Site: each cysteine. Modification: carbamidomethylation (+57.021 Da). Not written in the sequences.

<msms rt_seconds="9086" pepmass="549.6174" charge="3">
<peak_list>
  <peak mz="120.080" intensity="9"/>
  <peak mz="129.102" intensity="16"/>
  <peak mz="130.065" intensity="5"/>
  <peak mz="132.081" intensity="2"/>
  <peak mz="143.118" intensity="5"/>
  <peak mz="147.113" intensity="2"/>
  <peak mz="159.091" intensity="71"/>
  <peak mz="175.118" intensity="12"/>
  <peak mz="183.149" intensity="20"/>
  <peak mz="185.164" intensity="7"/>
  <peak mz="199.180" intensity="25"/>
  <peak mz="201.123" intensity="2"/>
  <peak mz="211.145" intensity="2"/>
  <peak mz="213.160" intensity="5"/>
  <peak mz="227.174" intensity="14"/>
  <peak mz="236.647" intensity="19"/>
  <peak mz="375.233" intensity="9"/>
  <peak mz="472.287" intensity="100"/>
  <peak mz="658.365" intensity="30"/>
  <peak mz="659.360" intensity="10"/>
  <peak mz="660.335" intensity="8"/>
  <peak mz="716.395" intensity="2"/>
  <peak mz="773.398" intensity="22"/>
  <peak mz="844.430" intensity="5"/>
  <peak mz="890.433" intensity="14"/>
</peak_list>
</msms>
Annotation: 159.09 (imm W), 175.12 (y1), 183.15 (internal-PL-28), 199.18 (a2), 201.12 (internal-LS), 211.15 (internal-PL), 227.17 (b2), 236.65 (y4^2), 375.23 (y3), 472.29 (y4), 658.37 (y5), 773.40 (y6), 844.43 (y7)
Putative peptide: ILTEGSTTADWPLSR (very high)
PTMs: none; Calculated monoisotopic mass: 1645.8312 Da; Error: -0.5 ppm; Share of listed intensity explained: 80%; Bonds covered: 7 of 14; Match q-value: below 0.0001; Species: Pseudomonas putida; Measured neutral mass: 1645.830 Da

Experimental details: The biological material was derived from Pseudomonas putida KT2440. Conditions of this sample: strain: PaW85 (KT2440 isogenic); material: whole cells; genotype: wild type; medium: M9 glucose + casamino acids; time: mid-log phase. The digesting enzyme was trypsin. Source instrument: LTQ Orbitrap XL.